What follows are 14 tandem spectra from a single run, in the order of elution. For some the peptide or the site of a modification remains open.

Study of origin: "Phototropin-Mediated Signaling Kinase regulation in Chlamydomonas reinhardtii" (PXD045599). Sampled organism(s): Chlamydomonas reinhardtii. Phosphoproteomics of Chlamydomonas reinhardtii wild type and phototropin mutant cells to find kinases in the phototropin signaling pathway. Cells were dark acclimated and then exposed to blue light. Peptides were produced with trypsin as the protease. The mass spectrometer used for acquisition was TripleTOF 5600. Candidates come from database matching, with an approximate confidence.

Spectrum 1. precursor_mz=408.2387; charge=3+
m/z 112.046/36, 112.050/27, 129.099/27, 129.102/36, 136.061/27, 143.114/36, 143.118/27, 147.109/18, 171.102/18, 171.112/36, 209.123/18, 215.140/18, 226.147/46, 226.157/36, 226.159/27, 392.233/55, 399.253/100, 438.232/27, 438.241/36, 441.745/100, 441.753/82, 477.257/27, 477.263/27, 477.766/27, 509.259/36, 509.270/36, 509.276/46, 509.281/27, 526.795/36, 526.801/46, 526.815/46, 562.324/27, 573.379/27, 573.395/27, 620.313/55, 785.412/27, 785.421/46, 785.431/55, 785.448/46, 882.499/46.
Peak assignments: 785.431: y8+, 441.745: y9++, 477.263: y10++, 526.795: y11++, 562.324: y12++, 171.112: b2+, 129.102: y1-H2O+, 143.118: a2+, 477.766: y10++ 13C
Call: VAVAPPSRPGSGK - 0.90
Molecular formula: C53H91N17O16 | Calculated monoisotopic mass: 1221.6830 Da | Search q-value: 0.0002

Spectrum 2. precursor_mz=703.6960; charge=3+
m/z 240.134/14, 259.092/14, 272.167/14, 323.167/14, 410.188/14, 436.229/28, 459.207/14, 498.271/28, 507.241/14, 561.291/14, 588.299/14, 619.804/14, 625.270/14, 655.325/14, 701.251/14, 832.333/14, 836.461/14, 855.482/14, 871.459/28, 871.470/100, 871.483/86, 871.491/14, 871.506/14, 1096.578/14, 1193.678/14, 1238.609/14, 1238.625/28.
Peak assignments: 871.459: y9+, 436.229: y9++, 1096.578: y11+, 625.270: b5+, 410.188: b7++, 507.241: b9++, 1238.609: b11+, 619.804: b11++, 588.299: y12-H2O++, 240.134: PAA internal, 323.167: PPQ internal
Call: YM[+15.9949]ASRPPPPPQPAAGAEVTR - 0.60

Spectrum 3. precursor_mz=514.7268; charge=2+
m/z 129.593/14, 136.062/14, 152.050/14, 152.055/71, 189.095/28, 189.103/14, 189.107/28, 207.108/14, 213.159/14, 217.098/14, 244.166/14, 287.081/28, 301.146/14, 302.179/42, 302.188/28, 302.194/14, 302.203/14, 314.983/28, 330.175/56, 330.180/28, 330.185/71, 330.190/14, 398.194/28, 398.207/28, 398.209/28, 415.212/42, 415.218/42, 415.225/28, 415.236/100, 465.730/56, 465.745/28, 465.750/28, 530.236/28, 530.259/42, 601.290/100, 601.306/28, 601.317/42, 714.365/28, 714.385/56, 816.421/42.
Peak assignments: 415.225: y4+, 530.259: y5+, 601.290: y6+, 301.146: y6++, 714.385: y7+, 398.207: y4-NH3+, 217.098: b2-H3PO4+, 330.180: b3-H3PO4+, 287.081: a2+, 465.745: parent-H3PO4++
Call: S[+79.9663]FIADPNGK - 0.99
Molecular formula: C42H66N11O17P | Calculated monoisotopic mass: 1027.4376 Da | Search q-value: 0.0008

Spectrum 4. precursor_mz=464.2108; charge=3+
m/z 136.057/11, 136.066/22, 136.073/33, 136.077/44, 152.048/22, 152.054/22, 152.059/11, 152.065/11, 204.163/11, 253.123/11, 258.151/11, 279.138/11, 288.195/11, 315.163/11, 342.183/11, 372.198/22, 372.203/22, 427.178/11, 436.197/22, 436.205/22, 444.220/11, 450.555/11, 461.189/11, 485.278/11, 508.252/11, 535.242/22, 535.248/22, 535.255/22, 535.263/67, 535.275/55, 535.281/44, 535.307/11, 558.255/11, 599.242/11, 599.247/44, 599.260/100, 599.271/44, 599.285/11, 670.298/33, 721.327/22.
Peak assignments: 436.197: y3+, 599.260: y4+, 670.298: y5+, 315.163: b3+, 558.255: b5+, 721.327: b6+, 372.198: y3-CH4SO+, 535.263: y4-CH4SO+, 427.178: b4-NH3+, 136.077: Imm-Y
Call: NSLENYAYNM[+15.9949]R - 0.99
Molecular formula: C58H87N17O21S | Calculated monoisotopic mass: 1389.5983 Da | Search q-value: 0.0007

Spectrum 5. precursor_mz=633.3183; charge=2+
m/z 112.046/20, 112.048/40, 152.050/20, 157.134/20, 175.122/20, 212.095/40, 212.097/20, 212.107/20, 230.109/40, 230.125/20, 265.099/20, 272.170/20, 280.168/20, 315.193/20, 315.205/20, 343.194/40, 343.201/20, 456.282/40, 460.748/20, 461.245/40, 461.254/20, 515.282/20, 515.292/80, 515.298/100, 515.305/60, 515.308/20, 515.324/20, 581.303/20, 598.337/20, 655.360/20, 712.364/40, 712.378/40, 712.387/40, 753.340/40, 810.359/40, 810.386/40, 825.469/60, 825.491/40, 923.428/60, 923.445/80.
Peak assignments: 175.122: y1+, 515.292: y5+, 753.340: y7+, 810.359: y8+, 923.428: y9+, 230.109: b3+, 343.201: b4+, 456.282: b5+, 598.337: y6-H3PO4+, 655.360: y7-H3PO4+, 712.378: y8-H3PO4+, 825.469: y9-H3PO4+, 315.205: a4+
Call: ASAILGGT[+79.9663]PGSVR - 0.98
Molecular formula: C50H89N16O20P | Calculated monoisotopic mass: 1264.6177 Da | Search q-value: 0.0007

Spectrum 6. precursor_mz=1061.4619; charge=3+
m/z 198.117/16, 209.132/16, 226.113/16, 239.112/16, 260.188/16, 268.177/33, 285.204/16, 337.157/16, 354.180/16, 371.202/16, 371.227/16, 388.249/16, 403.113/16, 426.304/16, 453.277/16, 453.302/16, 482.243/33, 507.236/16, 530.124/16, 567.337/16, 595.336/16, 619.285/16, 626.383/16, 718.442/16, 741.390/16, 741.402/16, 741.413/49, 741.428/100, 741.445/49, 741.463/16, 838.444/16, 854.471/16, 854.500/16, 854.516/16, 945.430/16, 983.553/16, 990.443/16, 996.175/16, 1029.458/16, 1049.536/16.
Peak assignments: 388.249: y3+, 741.428: y6+, 854.516: y7+, 983.553: y8+, 285.204: b2+, 718.442: b7+, 371.227: y3-NH3+, 268.177: b2-NH3+, 354.180: PQQ internal, 403.113: DDDG internal
Call: KRPAPPAGS[+79.9663]DDDDGDLS[+79.9663]DDDELPQQQLK - 0.60

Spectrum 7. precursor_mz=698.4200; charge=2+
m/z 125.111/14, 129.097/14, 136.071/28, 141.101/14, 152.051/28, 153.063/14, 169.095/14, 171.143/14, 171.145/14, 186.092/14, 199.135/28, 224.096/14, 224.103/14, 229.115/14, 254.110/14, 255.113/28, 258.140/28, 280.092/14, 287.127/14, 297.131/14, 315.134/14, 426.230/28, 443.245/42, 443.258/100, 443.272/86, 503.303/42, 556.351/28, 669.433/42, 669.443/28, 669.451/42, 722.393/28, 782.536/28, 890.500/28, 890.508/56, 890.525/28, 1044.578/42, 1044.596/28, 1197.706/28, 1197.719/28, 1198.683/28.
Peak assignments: 443.258: y4+, 556.351: y5+, 669.433: y6+, 1197.706: y11+, 258.140: y2-NH3+, 426.230: y4-NH3+
Call: VVEGQTILLPAQK - 0.90
Molecular formula: C63H110N16O19 | Calculated monoisotopic mass: 1394.8133 Da | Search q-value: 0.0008

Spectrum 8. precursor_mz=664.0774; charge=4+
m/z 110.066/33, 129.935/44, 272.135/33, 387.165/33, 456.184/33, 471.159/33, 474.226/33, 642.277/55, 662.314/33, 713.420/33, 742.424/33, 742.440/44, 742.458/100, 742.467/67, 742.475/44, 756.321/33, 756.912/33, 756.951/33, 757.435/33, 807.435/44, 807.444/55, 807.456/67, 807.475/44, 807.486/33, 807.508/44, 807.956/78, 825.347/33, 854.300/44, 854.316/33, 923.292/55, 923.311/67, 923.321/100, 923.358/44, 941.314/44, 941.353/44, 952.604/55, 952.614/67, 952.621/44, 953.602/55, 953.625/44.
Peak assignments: 742.440: y8+, 756.912: y16++, 807.444: y17++, 272.135: b2+, 387.165: b3+, 854.300: b6+, 941.314: b7+, 471.159: b7++, 456.184: b4-H3PO4+, 756.321: b6-H3PO4+, 923.311: b7-H2O+
Call: RDDS[+79.9663]WNSVTSAGAHHPLPSLGVAAK - 0.90
Molecular formula: C111H174N35O39P | Calculated monoisotopic mass: 2652.2446 Da | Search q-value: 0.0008

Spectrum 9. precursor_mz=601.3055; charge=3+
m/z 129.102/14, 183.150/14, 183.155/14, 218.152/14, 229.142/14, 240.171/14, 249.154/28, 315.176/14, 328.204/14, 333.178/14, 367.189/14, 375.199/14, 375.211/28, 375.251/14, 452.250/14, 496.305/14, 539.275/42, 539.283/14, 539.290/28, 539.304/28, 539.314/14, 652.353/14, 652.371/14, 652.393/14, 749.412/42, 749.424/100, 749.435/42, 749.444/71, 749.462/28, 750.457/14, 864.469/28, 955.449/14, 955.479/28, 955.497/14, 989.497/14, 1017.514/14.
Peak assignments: 218.152: y2+, 452.250: y4+, 539.283: y5+, 652.371: y6+, 749.424: y7+, 375.211: y7++, 864.469: y8+, 328.204: b3+, 129.102: y1-H2O+, 955.479: b10-H3PO4+
Call: KAQLAS[+79.9663]ASTDPLSSFAK - 0.40; KAQLASAS[+79.9663]TDPLSSFAK - 0.35; KAQLASAST[+79.9663]DPLSSFAK - 0.15

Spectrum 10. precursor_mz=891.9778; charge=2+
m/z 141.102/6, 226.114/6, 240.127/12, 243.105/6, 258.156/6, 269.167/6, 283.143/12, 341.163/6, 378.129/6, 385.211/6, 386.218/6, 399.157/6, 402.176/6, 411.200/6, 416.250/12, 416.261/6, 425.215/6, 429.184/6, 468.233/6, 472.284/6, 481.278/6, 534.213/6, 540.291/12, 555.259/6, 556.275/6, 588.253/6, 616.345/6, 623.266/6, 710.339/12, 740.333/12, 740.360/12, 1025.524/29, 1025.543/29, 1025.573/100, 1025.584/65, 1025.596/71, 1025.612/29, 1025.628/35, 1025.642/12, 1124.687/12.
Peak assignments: 416.261: y4+, 616.345: y6+, 1025.573: y11+, 243.105: b4+, 740.333: b11-H2O+, 385.211: ALAE internal, 481.278: PGAALA internal
Call: GGAGGSSGGAVPGAALAEALGR - 0.60

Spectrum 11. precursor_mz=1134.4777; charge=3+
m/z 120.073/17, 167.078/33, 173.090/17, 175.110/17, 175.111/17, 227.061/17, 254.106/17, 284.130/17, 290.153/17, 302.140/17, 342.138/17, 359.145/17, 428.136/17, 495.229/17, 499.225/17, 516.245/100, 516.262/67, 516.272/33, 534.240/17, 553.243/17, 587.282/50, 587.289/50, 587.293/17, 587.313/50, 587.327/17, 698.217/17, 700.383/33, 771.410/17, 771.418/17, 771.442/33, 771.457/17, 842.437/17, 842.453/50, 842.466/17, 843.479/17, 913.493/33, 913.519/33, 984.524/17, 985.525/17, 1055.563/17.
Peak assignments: 290.153: y2+, 516.245: y4+, 587.282: y5+, 771.410: y7+, 842.437: y8+, 913.493: y9+, 984.524: y10+, 1055.563: y11+, 173.090: b2+, 499.225: y4-NH3+, 985.525: y10+ 13C
Call: TAAGSDDDEDEEDEAGGTAET[+79.9663]AEAAAAALAPEDR - 0.25; TAAGS[+79.9663]DDDEDEEDEAGGTAETAEAAAAALAPEDR - 0.15; T[+79.9663]AAGSDDDEDEEDEAGGTAETAEAAAAALAPEDR - 0.10; TAAGSDDDEDEEDEAGGT[+79.9663]AETAEAAAAALAPEDR - 0.05

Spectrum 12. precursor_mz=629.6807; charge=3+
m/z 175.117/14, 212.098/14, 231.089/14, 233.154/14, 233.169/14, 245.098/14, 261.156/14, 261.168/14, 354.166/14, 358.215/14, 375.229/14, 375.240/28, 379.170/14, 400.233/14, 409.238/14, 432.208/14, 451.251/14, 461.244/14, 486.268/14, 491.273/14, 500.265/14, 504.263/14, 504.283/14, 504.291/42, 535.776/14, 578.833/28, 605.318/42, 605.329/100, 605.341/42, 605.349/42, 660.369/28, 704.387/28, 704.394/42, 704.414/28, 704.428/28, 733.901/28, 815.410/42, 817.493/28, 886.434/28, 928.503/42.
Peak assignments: 175.117: y1+, 375.240: y3+, 504.283: y4+, 605.329: y5+, 704.394: y6+, 817.493: y7+, 409.238: y7++, 815.410: b8+, 500.265: b10++, 535.776: b11++, 358.215: y3-NH3+, 486.268: y4-H2O+, 400.233: y7-H2O++
Call: ASAAQKEEIAALVTELSR - 0.90
Molecular formula: C80H139N23O29 | Calculated monoisotopic mass: 1886.0109 Da | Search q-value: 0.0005

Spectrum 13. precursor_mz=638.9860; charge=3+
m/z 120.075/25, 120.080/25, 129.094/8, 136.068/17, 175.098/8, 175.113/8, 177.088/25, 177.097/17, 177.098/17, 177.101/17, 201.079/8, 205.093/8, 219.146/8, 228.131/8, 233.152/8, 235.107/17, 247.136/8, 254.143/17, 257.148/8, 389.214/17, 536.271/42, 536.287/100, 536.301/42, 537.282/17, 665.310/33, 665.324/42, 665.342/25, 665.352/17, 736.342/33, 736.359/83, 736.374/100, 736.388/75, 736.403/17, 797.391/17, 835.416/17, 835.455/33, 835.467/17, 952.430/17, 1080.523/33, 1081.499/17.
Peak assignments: 389.214: y3+, 536.287: y4+, 665.324: y5+, 736.359: y6+, 835.416: y7+, 205.093: b2+, 952.430: b8+, 797.391: y13-H2O++, 177.101: a2+, 120.080: Imm-F
Call: GFVEKDFEQVAEFVDR - 0.90
Molecular formula: C87H127N21O28 | Calculated monoisotopic mass: 1913.9159 Da | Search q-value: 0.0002

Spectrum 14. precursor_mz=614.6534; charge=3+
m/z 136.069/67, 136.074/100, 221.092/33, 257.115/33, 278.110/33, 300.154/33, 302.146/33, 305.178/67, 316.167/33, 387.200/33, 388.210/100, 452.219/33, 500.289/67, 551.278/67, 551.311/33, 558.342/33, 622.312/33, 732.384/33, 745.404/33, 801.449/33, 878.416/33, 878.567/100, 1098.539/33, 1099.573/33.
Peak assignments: 305.178: y3+, 452.219: y4+, 551.278: y5+, 622.312: y6+, 1098.539: y11+, 316.167: b3+, 500.289: b5+, 801.449: b8+, 732.384: y7-H2O+, 221.092: GY internal, 278.110: GYG internal, 136.074: Imm-Y
Call: LAMLAMLGYGAQAVM[+15.9949]TGK - 0.90
Molecular formula: C80H136N20O23S3 | Calculated monoisotopic mass: 1840.9249 Da | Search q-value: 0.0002